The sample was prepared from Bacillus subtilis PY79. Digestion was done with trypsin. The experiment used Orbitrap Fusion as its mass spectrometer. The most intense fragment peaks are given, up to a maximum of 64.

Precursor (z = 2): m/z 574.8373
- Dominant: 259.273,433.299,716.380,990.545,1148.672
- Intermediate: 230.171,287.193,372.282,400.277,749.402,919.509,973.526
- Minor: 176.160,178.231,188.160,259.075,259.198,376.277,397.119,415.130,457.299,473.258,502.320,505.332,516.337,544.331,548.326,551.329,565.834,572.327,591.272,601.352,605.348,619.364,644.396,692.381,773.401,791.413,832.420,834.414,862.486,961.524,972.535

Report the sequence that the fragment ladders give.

The 2+ precursor ion, m/z 574.8373, has neutral mass 1147.660 Da.

y series read C-terminus first; origin at water plus a proton (19.018):
y1 376.277: +357.259 = K(+229.16)
y2 433.299: +57.022 = G
y3 548.326: +115.027 = perhaps D
y4 605.348: +57.022 = G
y5 692.381: +87.033 = S
y6 749.402: +57.021 = G
y7 862.486: +113.084 = L/I
From the last y ion up to MH+: 286.18 = G with the terminal +229.16

With a proton (1.007) as the starting point, the b ladder from the N-terminus reads:
b1 287.193: +286.186 = G with the terminal +229.16
b2 400.277: +113.084 = L/I
b3 457.299: +57.022 = G
b4 544.331: +87.032 = S
b5 601.352: +57.021 = G
b6 716.380: +115.028 = perhaps D
b7 773.401: +57.021 = G
From the final b ion to the whole peptide (MH+ minus water): 357.26 = K(+229.16)

Putting the steps together: (+229.16)-GLGSG[gap 115.028]GK(+229.16). This is not a full sequence. L stands for leucine or isoleucine, which have the same mass.

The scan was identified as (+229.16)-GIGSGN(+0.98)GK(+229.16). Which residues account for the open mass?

Gap 115.028 -> N(+0.98) (115.027)
The peptide's calculated mass is 1147.660 Da.

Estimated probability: 99%
Fragment ions: 1148.672 precursor, 433.299 y(2), 716.380 b(6), 230.171 tag ion, 749.402 y(6), 287.193 b(1), 372.282 a(2), 400.277 b(2), 544.331 b(4), 457.299 b(3), 605.348 y(4), 376.277 y(1), 862.486 y(7), 692.381 y(5), 548.326 y(3), 565.834 precursor-H2O²⁺, 601.352 b(5), 259.198 a(1), 516.337 a(4), 773.401 b(7)